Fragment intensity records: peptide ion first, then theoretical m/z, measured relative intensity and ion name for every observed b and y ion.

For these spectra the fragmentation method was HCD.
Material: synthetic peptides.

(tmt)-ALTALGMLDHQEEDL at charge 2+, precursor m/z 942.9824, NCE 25
301.207 7 b1
414.291 8 b2
515.339 7 b3
586.376 9 b4
626.850 19 b10^2+
633.273 7 y5
690.879 61 b11^2+
699.460 13 b5
755.400 57 b12^2+
756.482 8 b6
770.332 15 y6
819.922 52 b13^2+
877.435 100 b14^2+
885.358 6 y7
887.522 10 b7
998.443 3 y8
1000.606 9 b8
1115.633 20 b9
1129.483 1 y9
1186.505 4 y10
1252.692 7 b10
1299.589 1 y11
1370.626 1 y12
1471.673 1 y13
1584.757 1 y14

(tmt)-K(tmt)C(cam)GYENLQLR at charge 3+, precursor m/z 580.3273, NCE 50
175.119 100 y1
288.203 15 y2
294.218 6 b1^2+
374.233 10 b2^2+
402.744 41 b3^2+
416.262 9 y3
484.275 27 b4^2+
529.346 11 y4
548.797 53 b5^2+
587.428 7 b1
605.818 47 b6^2+
643.389 18 y5
747.459 2 b2
772.431 8 y6
804.480 4 b3
935.495 3 y7
967.544 2 b4
992.516 8 y8
1096.586 3 b5
1152.547 8 y9
1210.629 5 b6

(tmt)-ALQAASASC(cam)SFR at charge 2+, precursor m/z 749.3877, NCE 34
175.119 44 y1
301.207 100 b1
322.187 8 y2
409.219 9 y3
414.291 73 b2
542.350 59 b3
569.250 4 y4
613.387 36 b4
656.282 9 y5
684.424 30 b5
727.319 8 y6
771.456 19 b6
814.351 20 y7
842.493 16 b7
885.388 28 y8
929.525 13 b8
956.425 37 y9
1084.484 34 y10
1089.556 5 b9
1176.588 7 b10
1197.568 30 y11
1323.656 8 b11

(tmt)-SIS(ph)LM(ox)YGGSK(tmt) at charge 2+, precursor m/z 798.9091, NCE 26
317.202 93 b1
376.276 93 y1
430.286 75 b2
463.308 24 y2
520.329 32 y3
577.351 86 y4
740.414 100 y5
887.449 27 y6
1000.534 27 y7
1167.532 7 y8